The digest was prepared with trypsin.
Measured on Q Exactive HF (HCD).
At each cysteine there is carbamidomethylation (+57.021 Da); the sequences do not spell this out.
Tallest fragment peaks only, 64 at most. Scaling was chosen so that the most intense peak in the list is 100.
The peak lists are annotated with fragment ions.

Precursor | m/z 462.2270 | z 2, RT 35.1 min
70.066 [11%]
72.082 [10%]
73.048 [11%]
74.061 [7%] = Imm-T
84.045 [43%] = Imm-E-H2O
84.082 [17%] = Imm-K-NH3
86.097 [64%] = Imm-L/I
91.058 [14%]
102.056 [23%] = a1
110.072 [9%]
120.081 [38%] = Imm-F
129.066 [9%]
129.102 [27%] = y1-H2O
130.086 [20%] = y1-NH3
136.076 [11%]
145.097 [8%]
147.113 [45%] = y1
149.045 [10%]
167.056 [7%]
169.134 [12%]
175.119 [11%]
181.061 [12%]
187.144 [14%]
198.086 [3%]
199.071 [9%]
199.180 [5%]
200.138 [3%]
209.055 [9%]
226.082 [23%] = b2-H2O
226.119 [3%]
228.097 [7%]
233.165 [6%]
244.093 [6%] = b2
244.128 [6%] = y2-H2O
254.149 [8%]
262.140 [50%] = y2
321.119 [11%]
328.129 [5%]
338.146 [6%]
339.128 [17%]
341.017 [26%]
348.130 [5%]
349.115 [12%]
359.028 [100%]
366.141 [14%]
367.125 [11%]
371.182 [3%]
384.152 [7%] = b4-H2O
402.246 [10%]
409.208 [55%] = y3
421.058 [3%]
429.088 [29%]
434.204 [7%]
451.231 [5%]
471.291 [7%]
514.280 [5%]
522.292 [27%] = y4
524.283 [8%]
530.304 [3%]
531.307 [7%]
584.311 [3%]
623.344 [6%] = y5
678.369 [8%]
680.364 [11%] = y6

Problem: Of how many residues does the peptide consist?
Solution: Length: 8 residues.

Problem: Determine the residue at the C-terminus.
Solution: Lysine (K)

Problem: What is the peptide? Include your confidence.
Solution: ENGTIFDK
Posterior probability: 99%
Lower-ranked matches: none

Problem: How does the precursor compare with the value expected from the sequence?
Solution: Since the calculated m/z is 462.2271, the error works out to -0.2 ppm.

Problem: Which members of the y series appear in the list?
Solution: y1, y2, y3, y4, y5 and y6.